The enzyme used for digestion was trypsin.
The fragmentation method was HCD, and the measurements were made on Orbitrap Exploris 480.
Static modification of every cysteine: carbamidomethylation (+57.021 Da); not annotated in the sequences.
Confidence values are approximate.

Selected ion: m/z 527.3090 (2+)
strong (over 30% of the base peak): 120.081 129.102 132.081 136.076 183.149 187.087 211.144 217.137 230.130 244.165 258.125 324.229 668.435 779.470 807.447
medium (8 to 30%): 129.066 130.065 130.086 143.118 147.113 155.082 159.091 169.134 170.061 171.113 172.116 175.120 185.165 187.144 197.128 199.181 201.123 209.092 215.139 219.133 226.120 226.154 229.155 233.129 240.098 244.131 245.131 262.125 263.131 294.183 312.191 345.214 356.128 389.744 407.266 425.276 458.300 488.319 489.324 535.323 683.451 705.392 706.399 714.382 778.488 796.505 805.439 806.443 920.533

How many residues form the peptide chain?
The peptide has 9 residues.

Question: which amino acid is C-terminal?
Lysine, written K.

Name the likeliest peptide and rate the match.
- AWQPILTPK 0.99

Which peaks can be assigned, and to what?
129.102 (y1-H2O), 130.086 (y1-NH3), 147.113 (y1), 159.091 (W immonium), 226.154 (y2-H2O), 230.130 (a2), 244.165 (y2), 258.125 (b2), 294.183 (LTP-H2O internal), 312.191 (LTP internal), 324.229 (PIL internal), 345.214 (y3), 389.744 (y7-H2O 2+), 425.276 (PILT internal), 458.300 (y4), 668.435 (y6), 778.488 (y7-H2O), 779.470 (y7-NH3), 796.505 (y7)

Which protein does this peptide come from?
Alkylphosphocholine resistance protein lem3 (LEM3, A0ABP0BGZ9, Sporothrix eucalyptigena), residues 46 to 54; number of other genes with the same peptide: 1.

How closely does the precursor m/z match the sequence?
That is an error of +1.5 ppm, since the calculated m/z is 527.3082.

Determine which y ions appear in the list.
y1, y2, y3, y4, y6 and y7.

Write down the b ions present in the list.
b2.